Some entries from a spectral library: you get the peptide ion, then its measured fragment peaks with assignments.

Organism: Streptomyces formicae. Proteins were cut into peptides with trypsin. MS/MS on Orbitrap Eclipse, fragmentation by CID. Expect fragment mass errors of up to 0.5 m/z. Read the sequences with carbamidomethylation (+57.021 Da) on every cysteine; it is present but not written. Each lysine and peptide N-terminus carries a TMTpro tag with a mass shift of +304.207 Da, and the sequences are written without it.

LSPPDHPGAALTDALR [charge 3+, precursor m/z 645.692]
359.24 22 y3
390.27 10 a1
418.30 32 b1
419.21 12 b1 isotope
451.34 10
453.21 8
462.23 45
462.75 8
476.22 76 b6^2
476.75 19
492.78 89 y10^2
493.29 36
505.32 22 b2
531.33 17
532.29 29
552.71 10
561.37 20 y11^2
565.76 12
575.21 19 y5
588.70 25
589.27 11 b9^2
610.54 10
610.95 8
617.47 11
623.26 8
624.31 19 b10^2
624.92 20
633.62 10
636.32 10
636.86 31
688.42 17 y6
715.80 10 y14^2
716.43 9
759.47 37 y7
760.32 14 y7 isotope
788.92 34 b13^2
789.43 17
814.46 58 b5
815.42 11 b5 isotope
829.55 10
830.49 17 y8
872.41 28
873.46 17
881.37 9
887.46 26 y9
888.41 12 y9 isotope
889.98 8
890.50 34
891.04 14
933.45 18
934.42 10
951.47 48 b6
952.50 13 b6 isotope
984.54 100 y10
985.49 39 y10 isotope
1060.56 9
1128.63 12
1129.61 31
1130.64 31
1131.69 16
1132.67 22
1133.63 36
1134.66 46
1135.67 41
Estimated probability: 99%

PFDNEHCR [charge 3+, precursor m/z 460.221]
175.03 15 y1
201.56 9
236.55 18
237.09 9
246.19 15
292.08 14
305.21 14
321.15 10
333.10 9
335.16 24 y2
349.52 11
358.12 33 y5^2
358.63 21
359.21 48
361.42 9
398.78 14
415.73 9 y6^2
434.03 9
434.52 15
438.77 11
439.52 15
439.89 8
442.92 10
443.29 11
445.80 42
448.51 30
448.94 36
451.18 26
451.72 70
452.30 10
454.15 26
454.52 96
454.91 100
472.18 36 y3
473.23 15 y3 isotope
473.89 8
522.59 13
523.26 10
549.31 30 b2
550.24 10 b2 isotope
562.27 43
601.21 10 y4
603.00 7 b7^2
603.35 7
610.26 10
611.33 12
611.82 10
612.32 19
612.80 24
613.26 11
633.53 7
664.36 40 b3
665.34 27
715.28 9 y5
746.46 9
760.48 18
762.35 7
763.36 13
764.39 17
765.41 15
766.34 7
778.43 14 b4
779.44 9 b4 isotope
908.45 7
Estimated probability: 99%